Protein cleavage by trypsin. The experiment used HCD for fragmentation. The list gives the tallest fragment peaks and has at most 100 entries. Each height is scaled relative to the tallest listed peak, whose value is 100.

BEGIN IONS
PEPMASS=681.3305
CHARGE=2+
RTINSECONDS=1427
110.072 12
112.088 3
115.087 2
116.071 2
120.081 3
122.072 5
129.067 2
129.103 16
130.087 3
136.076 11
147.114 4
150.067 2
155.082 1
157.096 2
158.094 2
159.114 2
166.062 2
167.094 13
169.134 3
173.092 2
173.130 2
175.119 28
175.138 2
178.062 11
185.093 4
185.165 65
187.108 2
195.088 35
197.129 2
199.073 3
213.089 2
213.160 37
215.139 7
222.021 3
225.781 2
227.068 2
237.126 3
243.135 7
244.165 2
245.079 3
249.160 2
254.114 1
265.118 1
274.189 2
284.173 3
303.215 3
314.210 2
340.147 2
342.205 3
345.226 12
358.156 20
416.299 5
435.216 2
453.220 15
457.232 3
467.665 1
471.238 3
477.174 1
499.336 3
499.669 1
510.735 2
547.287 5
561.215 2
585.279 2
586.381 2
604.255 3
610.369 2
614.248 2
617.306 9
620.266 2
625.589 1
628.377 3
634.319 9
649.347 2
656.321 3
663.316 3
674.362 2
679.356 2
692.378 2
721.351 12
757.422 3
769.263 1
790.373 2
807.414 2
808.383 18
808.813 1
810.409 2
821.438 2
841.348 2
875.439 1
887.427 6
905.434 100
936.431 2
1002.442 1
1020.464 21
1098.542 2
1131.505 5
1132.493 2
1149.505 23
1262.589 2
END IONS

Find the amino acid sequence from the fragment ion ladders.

The 2+ precursor at m/z 681.3305 corresponds to a neutral mass of 1360.646 Da.

y series (read from the C-terminus; start 19.018, water plus a proton):
y1 175.119: +156.101 = R
y2 274.189: +99.070 = V
y3 345.226: +71.037 = A
y5 547.287: +202.061 = a gap consistent with A + M, or C + V, or D + S
y6 634.319: +87.032 = S
y7 721.351: +87.032 = S
y8 808.383: +87.032 = S
y9 905.434: +97.051 = P
y10 1020.464: +115.030 = D
y11 1149.505: +129.041 = E
y12 1262.589: +113.084 = L/I
Subtracting the last y ion from MH+: 99.06 = V

The b ladder begins at 1.007 (a proton) and is read from the N-terminus:
b2 213.160: +212.153 = a gap consistent with L/I + V
b3 342.205: +129.045 = E
b4 457.232: +115.027 = D

Partial sequence: VLEDPSSS[202.061 Da]AVR. L = Leu or Ile.

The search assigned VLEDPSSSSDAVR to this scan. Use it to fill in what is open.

202.061 Da is SD, whose residues add up to 202.059.
Whole peptide: calculated 1360.647 Da, measured 1360.646.

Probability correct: 0.99
Annotated peaks: 112.088 imm(R-NH3), 157.096 int PS-CO, 158.094 y1-NH3+, 175.119 y1+, 185.093 int PS, 185.165 a2+, 213.089 int DP, 213.160 b2+, 215.139 int LE-CO, 227.068 int ED-H2O, 243.135 int LE, 245.079 int ED, 274.189 y2+, 314.210 a3+, 342.205 b3+, 345.226 y3+, 453.220 y9++, 457.232 b4+, 510.735 y10++, 547.287 y5+, 561.215 int PSSSSD, 634.319 y6+, 721.351 y7+, 790.373 y8-H2O+, 808.383 y8+, 887.427 y9-H2O+, 905.434 y9+, 1020.464 y10+, 1131.505 y11-H2O+, 1149.505 y11+, 1262.589 y12+